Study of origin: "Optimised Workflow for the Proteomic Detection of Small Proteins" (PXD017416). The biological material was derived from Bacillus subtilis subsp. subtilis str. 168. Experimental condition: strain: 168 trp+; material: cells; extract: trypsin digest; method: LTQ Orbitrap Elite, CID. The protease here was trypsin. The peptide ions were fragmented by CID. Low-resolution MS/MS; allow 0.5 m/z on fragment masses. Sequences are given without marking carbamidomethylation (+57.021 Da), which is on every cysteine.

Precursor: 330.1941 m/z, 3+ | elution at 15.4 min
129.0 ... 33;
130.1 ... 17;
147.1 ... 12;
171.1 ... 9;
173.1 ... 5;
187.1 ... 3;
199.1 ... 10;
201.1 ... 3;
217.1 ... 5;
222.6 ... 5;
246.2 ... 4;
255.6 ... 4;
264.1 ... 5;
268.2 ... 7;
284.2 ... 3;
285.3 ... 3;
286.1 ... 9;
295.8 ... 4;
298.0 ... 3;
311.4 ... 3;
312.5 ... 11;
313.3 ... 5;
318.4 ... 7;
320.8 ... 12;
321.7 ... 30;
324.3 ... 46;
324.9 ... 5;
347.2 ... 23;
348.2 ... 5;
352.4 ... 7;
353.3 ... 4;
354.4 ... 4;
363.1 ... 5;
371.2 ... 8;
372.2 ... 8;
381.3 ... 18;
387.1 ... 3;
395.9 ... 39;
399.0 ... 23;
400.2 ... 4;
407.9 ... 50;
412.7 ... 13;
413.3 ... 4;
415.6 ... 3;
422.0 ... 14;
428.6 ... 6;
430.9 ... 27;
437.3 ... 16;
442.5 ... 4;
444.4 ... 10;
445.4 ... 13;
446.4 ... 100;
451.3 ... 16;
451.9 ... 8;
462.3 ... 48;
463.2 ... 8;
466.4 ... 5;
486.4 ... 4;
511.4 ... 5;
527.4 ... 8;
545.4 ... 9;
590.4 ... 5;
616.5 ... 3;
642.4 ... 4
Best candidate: PTSLKDTVK
Est. probability: 0.99
PTMs: none; Theoretical neutral mass: 987.5601 Da; Share of listed intensity explained: 55%; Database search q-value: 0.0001; From protein: Glyoxal reductase (yvgN, O32210); Protein positions: 2-10; Taxon: Bacillus subtilis; Measured neutral mass: 987.560 Da
Matched peaks: [(147.1, "y1"), (246.2, "y2"), (347.2, "y3"), (462.3, "y4"), (590.4, "y5"), (295.8, "y5++"), (395.9, "y7++"), (446.4, "y8++"), (199.1, "b2"), (286.1, "b3"), (527.4, "b5"), (642.4, "b6"), (321.7, "b6++"), (422.0, "b8++"), (129.0, "y1-H2O"), (437.3, "y8-H2O++"), (412.7, "b8-H2O++"), (171.1, "a2"), (324.3, "precursor-H2O+++"), (463.2, "y4 isotope")]